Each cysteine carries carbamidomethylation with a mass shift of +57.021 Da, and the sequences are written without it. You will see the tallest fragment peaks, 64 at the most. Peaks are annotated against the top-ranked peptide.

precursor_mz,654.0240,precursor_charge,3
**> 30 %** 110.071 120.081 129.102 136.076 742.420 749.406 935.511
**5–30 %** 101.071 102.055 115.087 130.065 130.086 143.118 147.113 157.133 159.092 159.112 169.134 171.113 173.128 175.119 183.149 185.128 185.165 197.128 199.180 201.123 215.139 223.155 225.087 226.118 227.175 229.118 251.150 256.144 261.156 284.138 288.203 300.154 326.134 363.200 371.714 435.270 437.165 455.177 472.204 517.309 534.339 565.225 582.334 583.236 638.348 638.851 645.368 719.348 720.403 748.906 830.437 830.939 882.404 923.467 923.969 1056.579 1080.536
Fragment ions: 101.071 -> imm. Q | 110.071 -> imm. H | 157.133 -> a2 | 159.092 -> imm. W | 175.119 -> y1 | 185.128 -> b2 | 288.203 -> y2 | 363.200 -> y7-NH3^2 | 371.714 -> y7^2 | 435.270 -> b4 | 517.309 -> y5 | 534.339 -> b5 | 645.368 -> y6 | 742.420 -> y7 | 935.511 -> b9
Possible peptides:
1. ALLHVWTGGPWPQGATLR | almost certain
Elemental formula: C92H138N26O22
Matched intensity: 34%
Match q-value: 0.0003
Precursor neutral mass: 1959.050 Da
Order not shown by the fragments: A1-L2, L3-H4, W6-G9, P10-W11, G14-T16

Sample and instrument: The peptides result from digestion with trypsin. What were the spectra measured on? Q Exactive HF-X.